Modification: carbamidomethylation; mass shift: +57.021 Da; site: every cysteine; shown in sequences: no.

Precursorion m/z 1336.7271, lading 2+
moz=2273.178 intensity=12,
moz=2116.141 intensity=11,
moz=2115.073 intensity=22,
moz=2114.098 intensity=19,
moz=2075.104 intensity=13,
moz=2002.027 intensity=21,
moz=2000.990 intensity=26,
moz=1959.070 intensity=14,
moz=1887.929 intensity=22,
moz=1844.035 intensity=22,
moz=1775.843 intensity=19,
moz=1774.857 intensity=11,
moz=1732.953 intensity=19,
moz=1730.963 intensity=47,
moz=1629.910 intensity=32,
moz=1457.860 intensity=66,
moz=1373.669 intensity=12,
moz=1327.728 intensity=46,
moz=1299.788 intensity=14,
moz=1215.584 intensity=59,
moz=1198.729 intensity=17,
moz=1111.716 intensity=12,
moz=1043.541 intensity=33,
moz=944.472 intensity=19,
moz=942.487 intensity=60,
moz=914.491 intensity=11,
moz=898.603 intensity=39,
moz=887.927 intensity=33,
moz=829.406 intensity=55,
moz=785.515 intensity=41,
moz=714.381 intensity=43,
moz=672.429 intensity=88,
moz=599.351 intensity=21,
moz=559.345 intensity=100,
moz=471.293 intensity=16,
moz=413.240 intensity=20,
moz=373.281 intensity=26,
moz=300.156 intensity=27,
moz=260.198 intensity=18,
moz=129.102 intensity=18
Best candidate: KVATAQDDITGDGTTSNVLIIGELLK
Assignment confidence: firm
Formula: C115H198N30O42
Precursor error: +4.4 ppm
Intensity explained: 89%
Source protein: T-complex protein 1 subunit zeta (CCT6A, P40227)
Position in protein: 79-104
Measured neutral mass: 2671.440 Da
Residues whose order the peaks leave open: K1-T4, G11-D12, G13-T14, N17-V18, G22-E23, L25-K26
Marked peaks: 129.102 y1-H2O; 260.198 y2; 300.156 int(IGE); 373.281 y3; 413.240 int(IIGE); 471.293 b5; 559.345 y5; 599.351 b6; 672.429 y6; 714.381 b7; 785.515 y7; 829.406 b8; 887.927 b18^2; 898.603 y8; 914.491 a9; 942.487 b9; 944.472 b19^2; 1043.541 b10; 1111.716 y10; 1198.729 y11; 1215.584 b12; 1299.788 y12; 1327.728 precursor-H2O^2; 1373.669 b14; 1457.860 y14; 1629.910 y16; 1730.963 y17; 1774.857 b18; 1844.035 y18; 1887.929 b19; 1959.070 y19; 2114.098 b21; 2273.178 y22

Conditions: The sample analysed here came from Homo sapiens. Method used for fragmentation: HCD.